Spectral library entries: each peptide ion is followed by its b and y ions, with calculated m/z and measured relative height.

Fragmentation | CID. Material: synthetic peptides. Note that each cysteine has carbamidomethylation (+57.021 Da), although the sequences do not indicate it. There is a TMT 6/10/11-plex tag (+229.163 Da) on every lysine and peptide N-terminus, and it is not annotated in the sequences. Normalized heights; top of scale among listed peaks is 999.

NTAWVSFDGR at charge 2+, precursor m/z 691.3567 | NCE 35
Masse 232.140, Int. 400 y2
Masse 344.213, Int. 80 b1
Masse 347.167, Int. 20 y3
Masse 445.261, Int. 80 b2
Masse 469.230, Int. 10 y8²⁺
Masse 494.236, Int. 10 y4
Masse 516.298, Int. 140 b3
Masse 581.268, Int. 80 y5
Masse 680.336, Int. 80 y6
Masse 702.377, Int. 180 b4
Masse 801.446, Int. 250 b5
Masse 866.416, Int. 110 y7
Masse 888.478, Int. 100 b6
Masse 937.453, Int. 110 y8
Masse 1035.546, Int. 30 b7
Masse 1038.500, Int. 130 y9
Masse 1150.573, Int. 999 b8
Masse 1207.594, Int. 60 b9

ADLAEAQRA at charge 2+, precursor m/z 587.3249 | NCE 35
Masse 301.207, Int. 100 b1
Masse 323.169, Int. 10 y6²⁺
Masse 374.215, Int. 70 y3
Masse 416.234, Int. 739 b2
Masse 445.252, Int. 539 y4
Masse 529.318, Int. 320 b3
Masse 542.801, Int. 579 b8²⁺
Masse 574.294, Int. 70 y5
Masse 600.355, Int. 190 b4
Masse 645.331, Int. 170 y6
Masse 729.398, Int. 999 b5
Masse 758.416, Int. 929 y7
Masse 800.435, Int. 290 b6
Masse 873.442, Int. 210 y8
Masse 928.494, Int. 170 b7

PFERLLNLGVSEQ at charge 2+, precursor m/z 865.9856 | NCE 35
Masse 363.151, Int. 20 y3
Masse 474.291, Int. 30 b2
Masse 493.305, Int. 10 b6²⁺
Masse 519.241, Int. 10 y5
Masse 550.327, Int. 110 b7²⁺
Masse 603.334, Int. 100 b3
Masse 606.869, Int. 110 b8²⁺
Masse 632.325, Int. 20 y6
Masse 635.379, Int. 400 b9²⁺
Masse 684.914, Int. 420 b10²⁺
Masse 728.430, Int. 350 b11²⁺
Masse 746.368, Int. 20 y7
Masse 759.435, Int. 70 b4
Masse 792.951, Int. 999 b12²⁺
Masse 872.519, Int. 20 b5
Masse 985.603, Int. 150 b6
Masse 1099.646, Int. 130 b7
Masse 1128.637, Int. 100 y10
Masse 1212.730, Int. 120 b8
Masse 1257.680, Int. 30 y11
Masse 1269.752, Int. 80 b9
Masse 1368.820, Int. 140 b10
Masse 1404.748, Int. 20 y12
Masse 1455.852, Int. 40 b11
Masse 1584.895, Int. 50 b12

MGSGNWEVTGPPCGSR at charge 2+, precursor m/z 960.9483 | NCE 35
Masse 319.172, Int. 28 y3
Masse 361.211, Int. 139 b1
Masse 418.232, Int. 69 b2
Masse 479.203, Int. 28 y4
Masse 505.264, Int. 125 b3
Masse 530.248, Int. 42 y10²⁺
Masse 562.286, Int. 69 b4
Masse 576.256, Int. 111 y5
Masse 623.288, Int. 14 y11²⁺
Masse 673.309, Int. 472 y6
Masse 676.329, Int. 389 b5
Masse 680.309, Int. 28 y12²⁺
Masse 730.330, Int. 652 y7
Masse 752.336, Int. 28 y14²⁺
Masse 831.378, Int. 819 y8
Masse 862.408, Int. 361 b6
Masse 930.446, Int. 958 y9
Masse 991.451, Int. 999 b7
Masse 1059.489, Int. 333 y10
Masse 1090.519, Int. 666 b8
Masse 1191.567, Int. 472 b9
Masse 1245.568, Int. 208 y11
Masse 1248.588, Int. 486 b10
Masse 1345.641, Int. 69 b11
Masse 1359.611, Int. 97 y12
Masse 1416.632, Int. 222 y13
Masse 1442.694, Int. 14 b12
Masse 1503.665, Int. 111 y14
Masse 1560.686, Int. 416 y15
Masse 1602.724, Int. 42 b13
Masse 1746.778, Int. 125 b15

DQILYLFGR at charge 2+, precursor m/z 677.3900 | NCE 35
Masse 232.140, Int. 40 y2
Masse 345.197, Int. 699 b1
Masse 379.209, Int. 130 y3
Masse 473.256, Int. 519 b2
Masse 492.293, Int. 200 y4
Masse 586.340, Int. 619 b3
Masse 655.356, Int. 390 y5
Masse 699.424, Int. 899 b4
Masse 768.440, Int. 529 y6
Masse 862.487, Int. 999 b5
Masse 881.524, Int. 320 y7
Masse 975.571, Int. 769 b6
Masse 1009.583, Int. 779 y8
Masse 1122.640, Int. 220 b7
Masse 1179.661, Int. 180 b8

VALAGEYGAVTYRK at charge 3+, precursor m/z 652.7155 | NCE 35
Masse 329.239, Int. 170 b1
Masse 348.224, Int. 10 y3²⁺
Masse 376.276, Int. 130 y1
Masse 398.748, Int. 10 y4²⁺
Masse 400.276, Int. 170 b2
Masse 448.282, Int. 20 y5²⁺
Masse 483.800, Int. 20 y6²⁺
Masse 512.311, Int. 50 y7²⁺
Masse 513.360, Int. 180 b3
Masse 532.377, Int. 10 y2
Masse 584.397, Int. 150 b4
Masse 593.843, Int. 759 y8²⁺
Masse 641.418, Int. 80 b5
Masse 658.364, Int. 20 y9²⁺
Masse 686.875, Int. 240 y10²⁺
Masse 695.440, Int. 20 y3
Masse 722.393, Int. 380 y11²⁺
Masse 770.461, Int. 400 b6
Masse 778.935, Int. 180 y12²⁺
Masse 790.935, Int. 100 b13²⁺
Masse 796.488, Int. 50 y4
Masse 814.454, Int. 999 y13²⁺
Masse 895.556, Int. 30 y5
Masse 933.524, Int. 40 b7
Masse 966.593, Int. 10 y6
Masse 990.546, Int. 60 b8
Masse 1023.615, Int. 40 y7
Masse 1061.583, Int. 80 b9
Masse 1160.651, Int. 30 b10
Masse 1186.678, Int. 30 y8
Masse 1372.742, Int. 20 y10
Masse 1443.779, Int. 20 y11

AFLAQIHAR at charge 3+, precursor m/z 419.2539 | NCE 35
Masse 175.119, Int. 60 y1
Masse 192.111, Int. 150 y3²⁺
Masse 246.156, Int. 220 y2
Masse 248.653, Int. 250 y4²⁺
Masse 301.207, Int. 10 b1
Masse 312.682, Int. 110 y5²⁺
Masse 348.201, Int. 200 y6²⁺
Masse 383.215, Int. 999 y3
Masse 404.743, Int. 90 y7²⁺
Masse 448.276, Int. 230 b2
Masse 478.277, Int. 10 y8²⁺
Masse 496.299, Int. 729 y4
Masse 505.803, Int. 180 b7²⁺
Masse 541.321, Int. 70 b8²⁺
Masse 561.360, Int. 859 b3
Masse 624.358, Int. 330 y5
Masse 632.397, Int. 470 b4
Masse 695.395, Int. 70 y6
Masse 760.456, Int. 370 b5
Masse 873.540, Int. 80 b6

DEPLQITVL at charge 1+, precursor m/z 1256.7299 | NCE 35
Masse 474.240, Int. 230 b2
Masse 571.292, Int. 60 b3
Masse 684.377, Int. 210 b4
Masse 783.497, Int. 20 y7
Masse 812.435, Int. 999 b5
Masse 912.540, Int. 20 y8
Masse 925.519, Int. 719 b6
Masse 1026.567, Int. 579 b7
Masse 1125.635, Int. 629 b8

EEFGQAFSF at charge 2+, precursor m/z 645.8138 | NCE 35
Masse 253.118, Int. 535 y2
Masse 400.187, Int. 214 y3
Masse 471.224, Int. 178 y4
Masse 488.255, Int. 71 b2
Masse 635.324, Int. 71 b3
Masse 803.372, Int. 71 y7
Masse 820.404, Int. 428 b5
Masse 891.441, Int. 820 b6
Masse 1038.509, Int. 999 b7
Masse 1125.541, Int. 36 b8